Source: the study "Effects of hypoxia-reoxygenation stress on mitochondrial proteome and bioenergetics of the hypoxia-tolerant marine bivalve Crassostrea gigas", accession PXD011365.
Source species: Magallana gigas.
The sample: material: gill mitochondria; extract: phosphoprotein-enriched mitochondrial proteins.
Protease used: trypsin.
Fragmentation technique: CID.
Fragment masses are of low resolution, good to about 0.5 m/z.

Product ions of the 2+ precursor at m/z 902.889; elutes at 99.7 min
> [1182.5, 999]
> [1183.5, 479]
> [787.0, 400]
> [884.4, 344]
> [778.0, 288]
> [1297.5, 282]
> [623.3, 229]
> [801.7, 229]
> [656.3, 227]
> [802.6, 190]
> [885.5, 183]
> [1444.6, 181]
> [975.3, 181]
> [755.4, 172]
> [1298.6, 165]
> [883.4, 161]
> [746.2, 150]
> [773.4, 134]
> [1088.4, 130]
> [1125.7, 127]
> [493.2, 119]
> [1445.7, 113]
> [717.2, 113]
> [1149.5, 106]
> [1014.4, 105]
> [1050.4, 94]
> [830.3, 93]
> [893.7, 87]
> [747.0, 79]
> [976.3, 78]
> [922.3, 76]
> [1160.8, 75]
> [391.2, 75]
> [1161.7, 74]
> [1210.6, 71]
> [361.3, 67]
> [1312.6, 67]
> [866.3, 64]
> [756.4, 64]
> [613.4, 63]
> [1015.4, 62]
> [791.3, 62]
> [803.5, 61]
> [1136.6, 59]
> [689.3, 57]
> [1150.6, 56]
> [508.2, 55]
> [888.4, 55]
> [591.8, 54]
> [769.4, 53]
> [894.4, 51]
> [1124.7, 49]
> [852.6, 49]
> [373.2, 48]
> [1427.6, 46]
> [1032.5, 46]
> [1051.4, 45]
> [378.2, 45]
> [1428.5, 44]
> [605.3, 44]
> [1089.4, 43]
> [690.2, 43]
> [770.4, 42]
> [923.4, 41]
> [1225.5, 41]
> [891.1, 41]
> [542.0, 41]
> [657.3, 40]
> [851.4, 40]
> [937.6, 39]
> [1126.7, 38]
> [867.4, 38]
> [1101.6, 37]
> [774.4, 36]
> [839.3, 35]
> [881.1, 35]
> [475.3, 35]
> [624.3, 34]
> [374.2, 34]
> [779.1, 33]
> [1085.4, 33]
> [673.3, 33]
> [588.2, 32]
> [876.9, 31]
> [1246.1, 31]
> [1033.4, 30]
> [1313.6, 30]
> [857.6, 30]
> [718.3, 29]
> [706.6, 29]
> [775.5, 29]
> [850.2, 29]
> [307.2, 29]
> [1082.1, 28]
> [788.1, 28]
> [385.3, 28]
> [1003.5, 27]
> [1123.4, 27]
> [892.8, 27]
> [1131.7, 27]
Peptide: TMQFDPAMQVYDAC(cam)K
Certainty: 0.99
Chemical formula: C77H117N19O25S3
Intensity explained: 57%
Backbone bonds with an ion: 12 of 14
Observed mass: 1803.763 Da
Residues whose order the peaks leave open: T1-M2, C14-K15
Peak annotations: 307.2 [y_2] | 378.2 [y_3] | 493.2 [y_4] | 656.3 [y_5] | 755.4 [y_6] | 883.4 [y_7] | 1014.4 [y_8] | 1085.4 [y_9] | 1182.5 [y_10] | 1297.5 [y_11] | 1444.6 [y_12] | 787.0 [y_13^2] | 508.2 [b_4] | 623.3 [b_5] | 791.3 [b_7] | 922.3 [b_8] | 1050.4 [b_9] | 1149.5 [b_10] | 1312.6 [b_11] | 866.3 [y_7-NH3] | 778.0 [y_13-H2O^2] | 605.3 [b_5-H2O] | 773.4 [b_7-H2O] | 1032.5 [b_9-H2O] | 893.7 [precursor-H2O^2] | 624.3 [b_5 13C] | 657.3 [y_5 13C] | 756.4 [y_6 13C] | 867.4 [y_7-NH3 13C] | 923.4 [b_8 13C] | 1015.4 [y_8 13C] | 1051.4 [b_9 13C] | 1150.6 [b_10 13C] | 1183.5 [y_10 13C] | 1298.6 [y_11 13C] | 1313.6 [b_11 13C] | 1445.7 [y_12 13C]